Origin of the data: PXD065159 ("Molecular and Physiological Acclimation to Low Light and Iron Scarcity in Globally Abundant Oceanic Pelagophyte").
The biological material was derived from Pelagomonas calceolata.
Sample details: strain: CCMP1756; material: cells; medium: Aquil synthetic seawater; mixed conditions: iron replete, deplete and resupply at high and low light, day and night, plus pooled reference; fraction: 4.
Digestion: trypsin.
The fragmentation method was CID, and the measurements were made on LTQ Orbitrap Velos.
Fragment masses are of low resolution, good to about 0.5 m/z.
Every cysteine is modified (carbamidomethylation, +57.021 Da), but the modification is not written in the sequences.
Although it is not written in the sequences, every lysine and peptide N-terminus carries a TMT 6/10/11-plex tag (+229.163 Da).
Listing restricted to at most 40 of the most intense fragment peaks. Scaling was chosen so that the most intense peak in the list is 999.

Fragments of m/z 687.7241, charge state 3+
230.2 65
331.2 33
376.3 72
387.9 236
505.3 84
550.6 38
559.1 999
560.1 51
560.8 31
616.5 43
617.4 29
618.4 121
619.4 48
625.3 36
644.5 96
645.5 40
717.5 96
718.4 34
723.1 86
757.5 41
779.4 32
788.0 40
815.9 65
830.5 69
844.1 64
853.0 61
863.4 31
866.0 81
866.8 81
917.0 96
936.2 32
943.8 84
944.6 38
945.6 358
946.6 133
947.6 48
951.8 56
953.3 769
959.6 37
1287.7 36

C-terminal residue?
The residue is lysine (K).

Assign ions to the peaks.
331.2 is b1 | 376.3 is y1 | 387.9 is y4++ | 505.3 is y2 | 559.1 is y7++ | 616.5 is y8++ | 618.4 is b4 | 619.4 is b4 isotope | 644.5 is b10++ or y3-NH3 | 717.5 is b5 | 718.4 is b5 isotope | 757.5 is y4-NH3 | 830.5 is b6 | 866.0 is y13++ | 945.6 is b7 | 946.6 is b7 isotope | 1287.7 is b10

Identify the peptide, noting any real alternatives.
TTGEVLDVNEIREK (0.99)

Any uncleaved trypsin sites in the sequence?
Uncut after R12; total 1.

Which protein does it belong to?
Large ribosomal subunit protein eL20 domain-containing protein (PCAL00307_LOCUS1896, A0A7S3ZKT9), residues 67 to 80.

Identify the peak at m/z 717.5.
At m/z 717.5 the ion is b5, which denotes the first 5 residues (TTGEV), charge 1+.

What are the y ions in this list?
y1, y2, y4, y7, y8 and y13.